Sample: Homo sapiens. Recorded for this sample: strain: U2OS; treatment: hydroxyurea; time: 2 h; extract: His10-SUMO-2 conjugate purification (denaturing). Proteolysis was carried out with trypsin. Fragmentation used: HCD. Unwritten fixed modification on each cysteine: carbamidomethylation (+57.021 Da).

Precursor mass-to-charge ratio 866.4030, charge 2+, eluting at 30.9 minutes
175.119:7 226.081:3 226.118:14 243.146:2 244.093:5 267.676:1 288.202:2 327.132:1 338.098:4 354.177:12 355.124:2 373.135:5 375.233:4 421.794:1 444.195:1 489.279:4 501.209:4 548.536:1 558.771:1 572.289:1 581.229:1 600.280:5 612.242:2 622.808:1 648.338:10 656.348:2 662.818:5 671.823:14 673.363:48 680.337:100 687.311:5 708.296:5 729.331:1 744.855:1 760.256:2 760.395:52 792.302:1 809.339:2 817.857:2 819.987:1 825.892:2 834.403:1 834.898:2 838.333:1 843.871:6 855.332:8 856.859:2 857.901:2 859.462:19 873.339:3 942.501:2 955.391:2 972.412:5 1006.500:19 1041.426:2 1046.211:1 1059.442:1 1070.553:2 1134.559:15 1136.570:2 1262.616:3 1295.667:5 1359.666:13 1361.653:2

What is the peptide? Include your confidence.
ENEPQQM[Oxidation]VSPSNSLR, probability 0.99

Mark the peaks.
175.119 [y1]; 288.202 [y2]; 375.233 [y3]; 489.279 [y4]; 673.363 [y6]; 760.395 [y7]; 859.462 [y8]; 1006.500 [y9]; 1134.559 [y10]; 1262.616 [y11]; 1359.666 [y12]; 680.337 [y12++]; 744.855 [y13++]; 244.093 [b2]; 373.135 [b3]; 873.339 [b7]; 972.412 [b8]; 1059.442 [b9]; 942.501 [y9-CH4SO]; 1070.553 [y10-CH4SO]; 558.771 [y10-H2O++]; 622.808 [y11-H2O++]; 1295.667 [y12-CH4SO]; 648.338 [y12-CH4SO++]; 671.823 [y12-NH3++]; 226.081 [b2-H2O]; 355.124 [b3-H2O]; 708.296 [b6-H2O]; 809.339 [b7-CH4SO]; 855.332 [b7-H2O]; 955.391 [b8-NH3]; 1041.426 [b9-H2O]; 834.403 [parent-CH4SO++]; 226.118 [PQ internal]; 354.177 [PQQ internal]; 600.280 [PQQM[Oxidation]V internal]; 687.311 [PQQM[Oxidation]VS internal]; 834.898 [parent-CH4SO++ 13C]

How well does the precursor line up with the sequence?
We calculate m/z 866.4020, so the error is +1.2 ppm.